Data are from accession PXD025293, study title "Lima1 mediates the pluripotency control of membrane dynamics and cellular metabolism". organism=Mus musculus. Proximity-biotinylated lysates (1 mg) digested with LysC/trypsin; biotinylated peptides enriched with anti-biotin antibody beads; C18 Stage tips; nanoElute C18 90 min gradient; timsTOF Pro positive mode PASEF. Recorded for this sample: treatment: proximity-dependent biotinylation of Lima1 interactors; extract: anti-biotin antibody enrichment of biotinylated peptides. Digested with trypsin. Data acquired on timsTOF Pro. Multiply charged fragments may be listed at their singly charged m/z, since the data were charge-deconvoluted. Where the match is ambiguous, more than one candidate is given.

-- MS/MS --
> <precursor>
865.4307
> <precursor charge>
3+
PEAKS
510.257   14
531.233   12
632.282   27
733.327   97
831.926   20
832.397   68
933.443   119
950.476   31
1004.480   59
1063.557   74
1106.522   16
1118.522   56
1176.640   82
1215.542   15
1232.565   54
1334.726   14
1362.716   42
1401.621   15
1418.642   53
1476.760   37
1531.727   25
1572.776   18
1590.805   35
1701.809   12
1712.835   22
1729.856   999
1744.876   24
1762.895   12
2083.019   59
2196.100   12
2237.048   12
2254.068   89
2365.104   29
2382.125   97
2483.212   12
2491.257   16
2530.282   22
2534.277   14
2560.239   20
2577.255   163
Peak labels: 531.233 is y4, 632.282 is y5 +T, 733.327 is y6 +T, 832.397 is y7 +V, 933.443 is y8 +T, 1004.480 is y9 +A, 1118.522 is y10 +N, 1232.565 is y11 +N, 1418.642 is y12 +W, 1531.727 is y13 +L, 2254.068 is y19, 2382.125 is y21 +GA, 950.476 is b9, 1063.557 is b10 +L, 1176.640 is b11 +L, 1362.716 is b12 +W, 1476.760 is b13 +N, 1590.805 is b14 +N, 1762.895 is b16 +AT, 1215.542 is y11-17, 1401.621 is y12-17, 2237.048 is y19-17, 2365.104 is y21-17, 1744.876 is b16-18, 1334.726 is a12
Interpretation: IVGAPM[Oxidation]HDLLLWNNATVTTC[Carbamidomethyl]HSK
Est. probability: 0.99
Calculated mass: 2593.2781 Da
Error: -3.0 ppm
Bonds covered: 13 of 22
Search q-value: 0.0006
Protein's organism: Mus musculus
Order not shown by the fragments: I1-V2, G3-A4, P5-L9, C20-K23